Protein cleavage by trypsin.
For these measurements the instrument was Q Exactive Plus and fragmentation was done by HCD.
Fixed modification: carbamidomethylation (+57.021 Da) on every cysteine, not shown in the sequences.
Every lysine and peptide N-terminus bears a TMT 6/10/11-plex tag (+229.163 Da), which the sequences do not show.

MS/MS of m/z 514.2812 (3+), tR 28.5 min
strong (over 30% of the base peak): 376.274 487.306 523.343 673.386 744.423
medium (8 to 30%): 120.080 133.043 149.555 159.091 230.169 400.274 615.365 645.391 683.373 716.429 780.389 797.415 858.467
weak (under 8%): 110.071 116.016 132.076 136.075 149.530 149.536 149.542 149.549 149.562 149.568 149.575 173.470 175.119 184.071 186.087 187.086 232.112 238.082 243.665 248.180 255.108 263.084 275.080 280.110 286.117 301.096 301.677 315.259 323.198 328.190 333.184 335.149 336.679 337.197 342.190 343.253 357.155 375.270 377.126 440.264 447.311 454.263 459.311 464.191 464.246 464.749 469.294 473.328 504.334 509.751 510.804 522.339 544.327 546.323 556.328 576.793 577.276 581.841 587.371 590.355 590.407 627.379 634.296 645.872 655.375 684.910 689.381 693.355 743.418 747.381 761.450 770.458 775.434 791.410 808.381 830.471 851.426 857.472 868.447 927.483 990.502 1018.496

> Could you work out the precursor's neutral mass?
1539.822 Da, calculated as (m/z − 1.00728) × 3.

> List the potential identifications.
LGSWANCFK (prob. 99%)

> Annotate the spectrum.
376.274 y(1); 523.343 y(2); 673.386 b(4); 487.306 b(3); 744.423 b(5); 683.373 y(3); 645.391 a(4); 159.091 imm. W; 858.467 b(6); 230.169 tag ion; 780.389 y(4)-NH3; 797.415 y(4); 120.080 imm. F; 133.043 imm. C(cam); 400.274 b(2); 716.429 a(5); 343.253 b(1); 459.311 a(3); 655.375 b(4)-H2O; 186.087 internal AN; 469.294 b(3)-H2O; 851.426 y(5)-NH3; 275.080 internal NC; 342.190 y(3)++; 315.259 a(1); 830.471 a(6); 868.447 y(5); 990.502 a(7); 1018.496 b(7)

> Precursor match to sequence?
The error is -3.6 ppm, given a calculated m/z of 514.2831.

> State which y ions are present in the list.
y1, y2, y3, y4 and y5.

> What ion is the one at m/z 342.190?
m/z 342.190 is y(3)++: the last 3 residues (CFK), charge 2+.

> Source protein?
Putative transporter protein (CTHT_0019260, G0S312, Chaetomium thermophilum), residues 405 to 413.